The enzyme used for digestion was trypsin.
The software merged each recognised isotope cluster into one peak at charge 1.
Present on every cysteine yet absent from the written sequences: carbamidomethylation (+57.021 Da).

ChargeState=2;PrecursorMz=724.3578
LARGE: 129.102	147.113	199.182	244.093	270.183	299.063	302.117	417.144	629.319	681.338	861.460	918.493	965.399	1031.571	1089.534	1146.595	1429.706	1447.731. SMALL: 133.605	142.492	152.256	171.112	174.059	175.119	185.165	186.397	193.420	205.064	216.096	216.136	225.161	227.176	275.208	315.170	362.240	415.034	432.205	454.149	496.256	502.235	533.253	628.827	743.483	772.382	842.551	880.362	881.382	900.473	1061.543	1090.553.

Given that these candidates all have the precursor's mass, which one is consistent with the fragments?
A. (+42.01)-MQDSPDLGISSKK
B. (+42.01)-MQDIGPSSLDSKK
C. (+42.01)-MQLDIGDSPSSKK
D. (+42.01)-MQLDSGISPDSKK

(+42.01)-MQDIGPSSLDSKK (B). The counts of b and y ions that match are 8 for A, 10 for B, 7 for C and 7 for D.

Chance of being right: 99%
Identified fragments: y1-H2O at 129.102; y1 at 147.113; internal IG at 171.112; b1 at 174.059; internal QD-CO at 216.096; internal SK at 216.136; internal QD at 244.093; y2 at 275.208; b2 at 302.117; y3 at 362.240; b3 at 417.144; y12-H2O^2+ at 628.827; y12-NH3^2+ at 629.319; y8 at 861.460; y9-H2O at 900.473; y9 at 918.493; y10 at 1031.571; y11 at 1146.595